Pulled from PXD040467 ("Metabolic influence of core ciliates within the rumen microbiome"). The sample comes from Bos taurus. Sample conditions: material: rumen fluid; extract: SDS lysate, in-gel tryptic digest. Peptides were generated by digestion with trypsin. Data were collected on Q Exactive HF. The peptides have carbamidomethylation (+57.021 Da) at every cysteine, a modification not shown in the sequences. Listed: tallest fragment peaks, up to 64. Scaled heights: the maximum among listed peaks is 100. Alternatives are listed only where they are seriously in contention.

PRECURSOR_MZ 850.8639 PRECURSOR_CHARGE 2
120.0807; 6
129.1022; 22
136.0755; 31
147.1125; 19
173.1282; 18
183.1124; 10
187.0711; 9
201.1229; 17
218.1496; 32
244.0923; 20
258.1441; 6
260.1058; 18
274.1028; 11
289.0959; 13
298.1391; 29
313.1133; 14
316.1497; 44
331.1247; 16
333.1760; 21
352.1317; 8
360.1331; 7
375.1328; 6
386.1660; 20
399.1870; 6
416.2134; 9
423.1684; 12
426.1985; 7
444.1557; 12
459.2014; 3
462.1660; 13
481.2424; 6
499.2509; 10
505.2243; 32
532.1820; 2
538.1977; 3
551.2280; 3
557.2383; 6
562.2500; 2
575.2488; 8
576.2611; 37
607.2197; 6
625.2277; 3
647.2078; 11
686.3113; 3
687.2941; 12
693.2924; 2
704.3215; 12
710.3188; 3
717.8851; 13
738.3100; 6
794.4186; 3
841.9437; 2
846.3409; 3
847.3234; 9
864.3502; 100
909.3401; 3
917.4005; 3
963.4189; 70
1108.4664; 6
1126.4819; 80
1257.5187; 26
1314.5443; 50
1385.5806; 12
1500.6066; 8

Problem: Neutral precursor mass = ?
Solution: The expression (m/z − 1.00728) × 2 evaluates to 1699.713 Da.

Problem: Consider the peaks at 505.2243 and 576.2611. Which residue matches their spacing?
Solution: Measured gap 71.0368 versus residue mass 71.0371: a match to alanine (A).

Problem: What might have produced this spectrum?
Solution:
1) LSDAGMYVCQAGDDAK (prob. 99%)

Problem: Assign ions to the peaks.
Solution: 129.1022 (y1-H2O) | 136.0755 (imm(Y)) | 147.1125 (y1) | 173.1282 (a2) | 183.1124 (b2-H2O) | 187.0711 (int DA) | 201.1229 (b2) | 218.1496 (y2) | 244.0923 (int DAG) | 260.1058 (int VC) | 274.1028 (int SDA) | 289.0959 (int CQ) | 298.1391 (b3-H2O) | 316.1497 (b3) | 331.1247 (int SDAG) | 333.1760 (y3) | 352.1317 (int GMY) | 360.1331 (int CQA) | 375.1328 (int DAGM) | 423.1684 (int YVC) | 426.1985 (b5-H2O) | 459.2014 (int VCQA) | 505.2243 (y5) | 551.2280 (int YVCQ) | 557.2383 (b6-H2O) | 575.2488 (b6) | 576.2611 (y6) | 686.3113 (y7-H2O) | 687.2941 (y7-NH3) | 693.2924 (y13^2) | 704.3215 (y7) | 710.3188 (a7) | 738.3100 (b7) | 846.3409 (y8-H2O) | 847.3234 (y8-NH3) | 864.3502 (y8) | 963.4189 (y9) | 1108.4664 (y10-H2O) | 1126.4819 (y10) | 1257.5187 (y11) | 1314.5443 (y12) | 1385.5806 (y13) | 1500.6066 (y14)

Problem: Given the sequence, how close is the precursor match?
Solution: The deviation from the calculated m/z of 850.8664 is -2.9 ppm.

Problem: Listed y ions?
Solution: y1, y2, y3, y5, y6, y7, y8, y9, y10, y11, y12, y13 and y14.

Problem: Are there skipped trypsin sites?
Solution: Missed cleavages: none.

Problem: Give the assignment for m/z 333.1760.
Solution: The m/z 333.1760 peak is y3, meaning the last 3 residues (DAK), charge 1+.